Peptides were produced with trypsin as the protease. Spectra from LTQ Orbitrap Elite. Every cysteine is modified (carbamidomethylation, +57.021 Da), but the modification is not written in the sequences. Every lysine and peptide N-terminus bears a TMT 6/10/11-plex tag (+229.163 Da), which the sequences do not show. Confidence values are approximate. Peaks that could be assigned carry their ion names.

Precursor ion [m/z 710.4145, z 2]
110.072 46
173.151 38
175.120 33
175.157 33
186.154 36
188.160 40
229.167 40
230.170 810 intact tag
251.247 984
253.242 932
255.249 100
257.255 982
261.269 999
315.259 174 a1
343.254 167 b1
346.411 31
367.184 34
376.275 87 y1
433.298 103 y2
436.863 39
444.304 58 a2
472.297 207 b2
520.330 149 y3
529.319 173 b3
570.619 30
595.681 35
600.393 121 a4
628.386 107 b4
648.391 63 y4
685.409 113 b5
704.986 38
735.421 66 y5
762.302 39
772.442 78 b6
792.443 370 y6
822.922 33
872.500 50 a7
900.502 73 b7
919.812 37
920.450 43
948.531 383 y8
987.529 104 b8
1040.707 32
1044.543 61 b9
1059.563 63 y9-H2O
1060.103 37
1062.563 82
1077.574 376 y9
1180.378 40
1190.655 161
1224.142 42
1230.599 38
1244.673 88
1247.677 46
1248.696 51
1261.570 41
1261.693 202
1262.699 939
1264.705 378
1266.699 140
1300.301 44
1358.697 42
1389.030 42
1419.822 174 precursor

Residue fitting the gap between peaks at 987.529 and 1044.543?
The gap comes to 57.014. The residue that fits is glycine (G), residue mass 57.021.

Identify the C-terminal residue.
K, that is, lysine.

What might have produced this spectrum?
1. IEGVGSQSGK: 99%

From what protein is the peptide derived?
Peptidyl-prolyl cis-trans isomerase (MGAL_10B026660, A0A8B6BIH5), residues 156 to 165.